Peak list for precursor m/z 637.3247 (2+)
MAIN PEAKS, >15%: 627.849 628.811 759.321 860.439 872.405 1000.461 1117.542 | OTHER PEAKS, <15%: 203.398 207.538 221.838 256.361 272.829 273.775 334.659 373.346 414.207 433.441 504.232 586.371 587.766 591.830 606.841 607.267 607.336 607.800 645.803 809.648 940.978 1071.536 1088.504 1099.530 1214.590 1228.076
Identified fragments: 586.371 y5, 860.439 y7 +NC[Carbamidomethyl], 1117.542 y10 +GAE, 414.207 b4, 759.321 b7 +NC[Carbamidomethyl]A, 872.405 b8 +L, 1000.461 b9 +Q, 1099.530 b10 +V, 1071.536 a10, 628.811 precursor-NH3++
Leading candidate: RGAENC[Carbamidomethyl]ALQVR
Reliability: 99%
Elemental formula: C50H88N20O17S; Theoretical neutral mass: 1272.6357 Da; Backbone bonds with an ion: 7 of 10; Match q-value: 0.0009; Observed mass: 1272.635 Da

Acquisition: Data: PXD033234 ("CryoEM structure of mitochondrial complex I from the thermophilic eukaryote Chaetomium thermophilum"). The sample originates from Thermochaetoides thermophila. Sample details: material: purified mitochondrial complex I. The proteins underwent trypsin digestion. Recorded with HCD fragmentation (instrument: Orbitrap Fusion Lumos).